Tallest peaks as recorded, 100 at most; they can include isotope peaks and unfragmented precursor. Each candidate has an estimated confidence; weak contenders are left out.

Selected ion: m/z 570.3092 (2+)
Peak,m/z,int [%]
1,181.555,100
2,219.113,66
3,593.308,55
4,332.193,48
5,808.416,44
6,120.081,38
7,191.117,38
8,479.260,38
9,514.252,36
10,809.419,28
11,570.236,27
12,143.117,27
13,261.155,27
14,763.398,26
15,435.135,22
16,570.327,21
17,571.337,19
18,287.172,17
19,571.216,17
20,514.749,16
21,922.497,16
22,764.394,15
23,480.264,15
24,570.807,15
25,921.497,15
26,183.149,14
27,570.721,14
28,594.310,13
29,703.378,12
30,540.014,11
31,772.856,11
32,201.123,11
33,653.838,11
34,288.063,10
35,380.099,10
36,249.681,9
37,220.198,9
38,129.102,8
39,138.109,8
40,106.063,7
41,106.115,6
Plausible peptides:
#1 FAISELFAKN (prob. 0.99)
Molecular formula: C54H82N12O15
Error: +1.4 ppm
Intensity explained: 42%
Cleavages seen: 5 of 9
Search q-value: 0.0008
Measured neutral mass: 1138.604 Da
Order not shown by the fragments: F1-A2, S4-L6, K9-N10
Matched peaks: 120.081 = imm F, 191.117 = a2, 201.123 = internal IS, 219.113 = b2, 261.155 = y2, 332.193 = b3, 479.260 = y4, 480.264 = y4 isotope, 703.378 = y6-H2O, 808.416 = b7, 809.419 = b7 isotope, 921.497 = y8, 922.497 = y8 isotope

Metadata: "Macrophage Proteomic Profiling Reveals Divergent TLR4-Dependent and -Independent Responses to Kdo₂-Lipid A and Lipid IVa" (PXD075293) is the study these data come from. The sample was obtained from Mus musculus. Sample conditions: strain: immortalized bone-marrow-derived macrophages (iBMDM); material: cells; genotype: wild type; treatment: Pam3CSK4 priming then transfected Kdo2-lipid A (double stimulation); time: 6 h priming then 24 h transfection. The proteins were cleaved with trypsin. Run on LTQ Orbitrap Elite, fragmented with HCD.